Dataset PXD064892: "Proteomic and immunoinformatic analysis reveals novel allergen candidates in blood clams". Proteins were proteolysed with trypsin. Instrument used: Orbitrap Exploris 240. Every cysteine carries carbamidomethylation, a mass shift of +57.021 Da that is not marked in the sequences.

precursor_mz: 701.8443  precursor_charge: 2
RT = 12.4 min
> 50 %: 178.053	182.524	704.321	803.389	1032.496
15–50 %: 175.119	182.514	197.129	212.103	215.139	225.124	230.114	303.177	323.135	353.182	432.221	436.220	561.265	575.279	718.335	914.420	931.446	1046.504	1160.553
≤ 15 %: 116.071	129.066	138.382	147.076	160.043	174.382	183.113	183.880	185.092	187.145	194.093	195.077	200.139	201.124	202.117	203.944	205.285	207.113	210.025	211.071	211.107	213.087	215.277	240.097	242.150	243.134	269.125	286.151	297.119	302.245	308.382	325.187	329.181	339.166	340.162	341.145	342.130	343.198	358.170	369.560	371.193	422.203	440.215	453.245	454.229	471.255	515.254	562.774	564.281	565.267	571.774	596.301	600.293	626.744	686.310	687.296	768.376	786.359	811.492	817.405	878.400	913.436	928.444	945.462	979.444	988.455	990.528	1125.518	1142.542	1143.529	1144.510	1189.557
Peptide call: ELQTQIEEEQR (secure)
Monoisotopic mass: 1401.6736 Da
Mass error: +0.3 ppm
Bond coverage: 8 of 10
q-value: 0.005
Termini: one end was not made by the enzyme
Annotated peaks: 803.39 -> y6, 1032.50 -> y8, 931.45 -> y7, 353.18 -> b3-H2O, 215.14 -> a2, 303.18 -> y2, 175.12 -> y1, 1160.55 -> y9, 225.12 -> b2-H2O, 230.11 -> QT internal, 914.42 -> y7-NH3, 212.10 -> QT-H2O internal, 432.22 -> y3, 561.27 -> y4, 1143.53 -> y9-NH3, 454.23 -> b4-H2O, 571.77 -> y9-H2O++, 242.15 -> LQ internal, 371.19 -> b3, 913.44 -> y7-H2O, 243.13 -> b2, 1142.54 -> y9-H2O, 286.15 -> y2-NH3, 340.16 -> QTQ-H2O internal, 471.26 -> LQTQ internal, 343.20 -> a3, 786.36 -> y6-NH3, 600.29 -> b5, 202.12 -> QT-CO internal, 358.17 -> QTQ internal